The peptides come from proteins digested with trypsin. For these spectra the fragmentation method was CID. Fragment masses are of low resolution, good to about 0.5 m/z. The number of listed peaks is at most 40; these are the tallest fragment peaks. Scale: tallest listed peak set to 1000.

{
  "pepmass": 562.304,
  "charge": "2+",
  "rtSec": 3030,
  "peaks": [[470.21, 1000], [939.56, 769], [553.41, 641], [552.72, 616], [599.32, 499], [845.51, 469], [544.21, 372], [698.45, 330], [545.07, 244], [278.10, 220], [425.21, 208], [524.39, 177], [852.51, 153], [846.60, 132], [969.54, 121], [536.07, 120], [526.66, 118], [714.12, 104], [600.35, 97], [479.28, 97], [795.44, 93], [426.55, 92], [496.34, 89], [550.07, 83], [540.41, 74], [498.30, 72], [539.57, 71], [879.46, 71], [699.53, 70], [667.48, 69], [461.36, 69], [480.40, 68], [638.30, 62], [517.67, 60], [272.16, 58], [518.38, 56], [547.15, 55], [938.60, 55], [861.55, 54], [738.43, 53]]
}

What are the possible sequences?
AISGGADFIHK[Label:13C(6)15N(2)]
Assignment confidence: secure

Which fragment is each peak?
b3 at 272.16 | y9-H2O 2+ at 461.36 | y9 2+ at 470.21 | precursor-H2O 2+ at 553.41 | y5 at 667.48 | y6 at 738.43 | y7 at 795.44 | y8 at 852.51 | y9 at 939.56 | b10 at 969.54

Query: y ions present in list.
y5, y6, y7, y8 and y9.

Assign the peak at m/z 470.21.
At m/z 470.21 the ion is y9 2+, which denotes the last 9 residues (SGGADFIHK), charge 2+.

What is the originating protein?
Mannosyl-glycoprotein endo-beta-N-acetylglucosamidase (NWMN_1667, A0A0H3KH72), residues 206 to 216.